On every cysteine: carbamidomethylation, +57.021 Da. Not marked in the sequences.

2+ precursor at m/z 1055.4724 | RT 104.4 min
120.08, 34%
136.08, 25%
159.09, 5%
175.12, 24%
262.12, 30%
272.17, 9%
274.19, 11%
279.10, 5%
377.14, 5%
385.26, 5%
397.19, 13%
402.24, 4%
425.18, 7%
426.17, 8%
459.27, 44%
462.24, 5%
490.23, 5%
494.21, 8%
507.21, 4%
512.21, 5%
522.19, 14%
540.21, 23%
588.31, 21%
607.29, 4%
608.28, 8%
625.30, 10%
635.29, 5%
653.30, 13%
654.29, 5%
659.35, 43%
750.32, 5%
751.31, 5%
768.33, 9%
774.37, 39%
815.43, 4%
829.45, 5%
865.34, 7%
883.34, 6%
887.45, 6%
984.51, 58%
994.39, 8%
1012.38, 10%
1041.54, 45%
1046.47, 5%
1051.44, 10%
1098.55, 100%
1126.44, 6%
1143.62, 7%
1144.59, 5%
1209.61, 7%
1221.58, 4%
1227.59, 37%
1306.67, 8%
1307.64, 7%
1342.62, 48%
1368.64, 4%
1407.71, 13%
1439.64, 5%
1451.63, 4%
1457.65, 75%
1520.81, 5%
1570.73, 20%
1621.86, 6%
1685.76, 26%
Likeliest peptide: GGFYDLDDEGGPLDAEGQVR
Posterior probability: 99%
Modified residues: none
Precursor error: +0.7 ppm
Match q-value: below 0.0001
Explained peaks: 1098.55: y11; 1457.65: y14; 984.51: y9; 1342.62: y13; 1041.54: y10; 459.27: y4; 659.35: y6; 774.37: y7; 1227.59: y12; 120.08: immonium F; 262.12: b3; 1685.76: y16; 136.08: immonium Y; 175.12: y1; 540.21: b5; 588.31: y5; 1570.73: y15; 522.19: b5-H2O; 653.30: b6; 397.19: a4; 274.19: y2; 625.30: a6; 1012.38: b9; 768.33: b7; 426.17: FYD internal; 865.34: b8-H2O; 425.18: b4; 1126.44: b11; 887.45: y8; 883.34: b8; 512.21: a5; 1439.64: y14-H2O; 635.29: b6-H2O; 750.32: b7-H2O; 279.10: YD internal; 1046.47: precursor-H2O 2+; 507.21: YDLD internal; 402.24: y3
Likely interfering peptide: SSVSQTLTYNTLDDTVLPR/2 at m/z 1055.54, with 272.17: y2; 385.26: y3; 815.43: y7; 1306.67: y11; 1407.71: y12

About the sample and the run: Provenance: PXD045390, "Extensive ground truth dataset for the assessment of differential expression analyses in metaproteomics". The protein sample was treated with trypsin for digestion. Precursors were fragmented using HCD; instrument: Orbitrap Exploris 480.